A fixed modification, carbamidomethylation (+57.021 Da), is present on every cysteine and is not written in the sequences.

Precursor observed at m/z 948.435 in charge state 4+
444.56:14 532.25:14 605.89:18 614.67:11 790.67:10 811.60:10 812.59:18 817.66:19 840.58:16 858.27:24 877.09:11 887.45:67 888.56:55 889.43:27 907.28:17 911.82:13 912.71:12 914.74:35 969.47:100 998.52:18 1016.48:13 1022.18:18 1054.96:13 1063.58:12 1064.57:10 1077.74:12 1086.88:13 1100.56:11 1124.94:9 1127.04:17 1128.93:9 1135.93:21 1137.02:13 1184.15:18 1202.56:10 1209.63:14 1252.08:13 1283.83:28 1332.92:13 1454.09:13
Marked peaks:
444.56,y9²⁺
840.58,b7
858.27,y16²⁺
887.45,y9
998.52,b9
1063.58,b27³⁺
1135.93,y20²⁺
Peptide candidates:
1) FHLSEPEASTQFM(+15.99)TQYYQDSQKLQPGEGSSEPK: good, 90%
Chemical formula: C165H244N42O59S
Calculated mass: 3789.7104 Da
Share of listed intensity explained: 22%
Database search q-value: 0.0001

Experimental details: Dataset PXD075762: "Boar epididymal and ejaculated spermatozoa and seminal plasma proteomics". Material from Sus scrofa domesticus was analysed. Recorded for this sample: strain: Pietrain; material: epididymal spermatozoa; health: mature fertile; fraction: gel band 14; extract: SDS extraction, SDS-PAGE in-gel tryptic digest. Protease used: trypsin. MS/MS on LTQ Orbitrap Velos, fragmentation by CID. Fragment tolerance: 0.5 m/z.